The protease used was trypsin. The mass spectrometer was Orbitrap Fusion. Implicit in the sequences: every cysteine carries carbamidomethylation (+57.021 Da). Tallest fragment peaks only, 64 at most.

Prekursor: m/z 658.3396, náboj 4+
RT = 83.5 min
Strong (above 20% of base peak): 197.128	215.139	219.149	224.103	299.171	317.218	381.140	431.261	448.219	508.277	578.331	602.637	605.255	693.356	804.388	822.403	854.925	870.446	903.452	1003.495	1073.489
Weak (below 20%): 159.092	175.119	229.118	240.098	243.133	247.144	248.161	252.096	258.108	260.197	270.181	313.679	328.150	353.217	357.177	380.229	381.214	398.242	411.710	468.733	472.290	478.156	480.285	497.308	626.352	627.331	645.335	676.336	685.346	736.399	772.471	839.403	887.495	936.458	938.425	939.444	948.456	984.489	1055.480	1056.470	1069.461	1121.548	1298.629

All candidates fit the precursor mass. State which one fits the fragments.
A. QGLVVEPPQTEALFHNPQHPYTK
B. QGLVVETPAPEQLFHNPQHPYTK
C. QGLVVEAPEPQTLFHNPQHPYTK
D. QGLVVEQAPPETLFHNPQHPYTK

D: QGLVVEQAPPETLFHNPQHPYTK.

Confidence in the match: 99%
Annotation: 248.161: y2 +TK | 508.277: y4 +PY | 645.335: y5 +H | 870.446: y7 +PQ | 984.489: y8 +N | 1121.548: y9 +H | 854.925: y14++ | 903.452: y15++ +P | 602.637: y15+++ | 299.171: b3 +QGL | 398.242: b4 +V | 497.308: b5 +V | 626.352: b6 +E | 627.331: y5-H2O | 380.229: b4-H2O | 381.214: b4-NH3 | 480.285: b5-NH3 | 736.399: b7-H2O | 270.181: internal GLV | 328.150: internal PET | 357.177: internal VEQ